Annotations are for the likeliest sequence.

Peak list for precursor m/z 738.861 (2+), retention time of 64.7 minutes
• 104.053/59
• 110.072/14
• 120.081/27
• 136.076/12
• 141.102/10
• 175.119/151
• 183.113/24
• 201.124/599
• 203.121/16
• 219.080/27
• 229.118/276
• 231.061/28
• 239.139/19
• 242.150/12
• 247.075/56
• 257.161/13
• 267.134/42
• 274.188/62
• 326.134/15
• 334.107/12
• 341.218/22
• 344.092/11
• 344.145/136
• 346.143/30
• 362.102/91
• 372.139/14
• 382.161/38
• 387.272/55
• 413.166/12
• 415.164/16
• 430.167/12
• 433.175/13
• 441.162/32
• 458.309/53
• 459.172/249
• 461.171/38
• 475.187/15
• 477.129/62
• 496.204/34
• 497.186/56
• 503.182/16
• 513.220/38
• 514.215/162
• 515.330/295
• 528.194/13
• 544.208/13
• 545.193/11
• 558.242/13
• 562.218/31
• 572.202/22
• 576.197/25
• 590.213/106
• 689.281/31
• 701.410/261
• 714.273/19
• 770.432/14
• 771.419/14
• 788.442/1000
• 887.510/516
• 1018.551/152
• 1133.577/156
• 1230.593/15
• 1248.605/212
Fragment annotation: 175.119 is y1, 274.188 is y2, 387.272 is y3, 458.309 is y4, 515.330 is y5, 701.410 is y6, 788.442 is y7, 887.510 is y8, 1018.551 is y9, 1133.577 is y10, 1248.605 is y11, 229.118 is b2, 344.145 is b3, 459.172 is b4, 590.213 is b5, 689.281 is b6, 257.161 is y2-NH3, 770.432 is y7-H2O, 771.419 is y7-NH3, 1230.593 is y11-H2O, 326.134 is b3-H2O, 441.162 is b4-H2O, 572.202 is b5-H2O, 201.124 is a2, 562.218 is a5, 219.080 is int DM-CO, 231.061 is int DD, 242.150 is int GAL, 247.075 is int DM, 341.218 is int GALV, 346.143 is int DMV, 362.102 is int DDM, 433.175 is int DMVS, 461.171 is int DDMV, 475.187 is int LDDM, 104.053 is imm M
Likeliest peptide: DLDDMVSWGALVR [firm]
Molecular formula: C64H101N17O21S; Bonds covered: 11 of 12; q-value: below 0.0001; Protein match: NAD-reducing hydrogenase HoxS subunit alpha (hoxF, P22317); Protein's organism: Cupriavidus necator

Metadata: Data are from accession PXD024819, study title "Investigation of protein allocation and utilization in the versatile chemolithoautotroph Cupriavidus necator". The sample derives from Cupriavidus necator H16. The study asks how the chemolithoautotroph Cupriavidus necator H16 allocates its proteome across growth conditions. Cells were grown in chemostats limited by fructose, formate, succinate or ammonium, with the dilution (growth) rate raised stepwise from 0.05 to 0.25 per hour. Steady-state proteomes were quantified label-free and used to constrain a resource balance analysis model. Sample conditions: strain: H16 (DSM 428); genome: GCA_000009285.2; material: whole cells; setting: chemostat steady state; medium: minimal medium, ammonium limitation (fructose carbon source); dilution rate: 0.20 per hour. The protease used was trypsin. Fragmentation was carried out by HCD, with Q Exactive HF as the instrument.